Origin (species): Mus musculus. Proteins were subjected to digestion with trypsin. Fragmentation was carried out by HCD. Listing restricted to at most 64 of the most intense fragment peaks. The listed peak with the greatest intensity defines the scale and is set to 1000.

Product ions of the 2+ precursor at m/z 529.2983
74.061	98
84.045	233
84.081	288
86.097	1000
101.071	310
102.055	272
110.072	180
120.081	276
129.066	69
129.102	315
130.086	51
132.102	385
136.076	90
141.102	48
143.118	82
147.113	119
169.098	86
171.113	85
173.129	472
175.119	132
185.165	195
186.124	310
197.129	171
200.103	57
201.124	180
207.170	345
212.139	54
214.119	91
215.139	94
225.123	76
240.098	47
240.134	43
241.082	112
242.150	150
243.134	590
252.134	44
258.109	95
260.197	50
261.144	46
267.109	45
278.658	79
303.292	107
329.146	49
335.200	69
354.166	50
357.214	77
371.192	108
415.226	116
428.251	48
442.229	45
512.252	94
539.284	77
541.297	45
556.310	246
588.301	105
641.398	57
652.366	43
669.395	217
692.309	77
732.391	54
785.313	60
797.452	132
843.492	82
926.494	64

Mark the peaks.
  132.102 y_1
  261.144 y_2
  357.214 b_3
  428.251 b_4
  556.310 b_5
  278.658 b_5++
  669.395 b_6
  335.200 b_6++
  797.452 b_7
  926.494 b_8
  243.134 y_2-H2O
  371.192 y_3-H2O
  539.284 b_5-NH3
  652.366 b_6-NH3
  641.398 a_6
  329.146 internal-EAQ
  442.229 internal-EAQL
  84.045 imm. E-H2O
  84.081 imm. K-NH3
  86.097 imm. L/I
  101.071 imm. Q
  102.055 imm. E

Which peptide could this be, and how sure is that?
KVEAQLQEL
Match probability: 0.99

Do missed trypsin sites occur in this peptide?
missed=1; after K1.

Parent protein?
Myosin-9 (Myh9, Q8VDD5), residues 1249 to 1257.

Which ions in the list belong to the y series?
y1 and y2.